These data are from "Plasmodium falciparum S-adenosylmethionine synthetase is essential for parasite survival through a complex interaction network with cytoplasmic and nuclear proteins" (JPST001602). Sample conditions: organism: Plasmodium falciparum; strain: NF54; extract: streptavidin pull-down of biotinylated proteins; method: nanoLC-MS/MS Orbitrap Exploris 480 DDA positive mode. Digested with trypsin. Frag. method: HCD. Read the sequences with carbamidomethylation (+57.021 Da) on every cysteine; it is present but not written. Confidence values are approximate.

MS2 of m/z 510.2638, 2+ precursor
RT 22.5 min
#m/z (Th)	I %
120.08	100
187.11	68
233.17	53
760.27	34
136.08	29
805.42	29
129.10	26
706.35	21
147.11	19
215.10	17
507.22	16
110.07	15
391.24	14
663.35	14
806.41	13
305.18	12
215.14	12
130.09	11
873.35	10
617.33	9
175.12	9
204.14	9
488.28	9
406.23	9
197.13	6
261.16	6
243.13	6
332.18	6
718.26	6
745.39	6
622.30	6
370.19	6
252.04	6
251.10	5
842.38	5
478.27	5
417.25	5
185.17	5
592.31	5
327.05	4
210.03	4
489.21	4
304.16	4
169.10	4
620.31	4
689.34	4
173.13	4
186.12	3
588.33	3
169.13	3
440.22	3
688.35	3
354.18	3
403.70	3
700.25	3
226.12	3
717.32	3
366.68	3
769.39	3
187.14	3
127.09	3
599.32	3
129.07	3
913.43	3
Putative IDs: {"DVVNNSPFK": "high"}
Precursor error: +4.6 ppm
Bond coverage: 6 of 8
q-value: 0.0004
Fragment matches: 120.08 Imm-F; 129.10 y1-18; 130.09 y1-17; 147.11 y1; 187.11 a2; 215.10 b2; 391.24 y3; 478.27 y4; 592.31 y5; 706.35 y6; 805.42 y7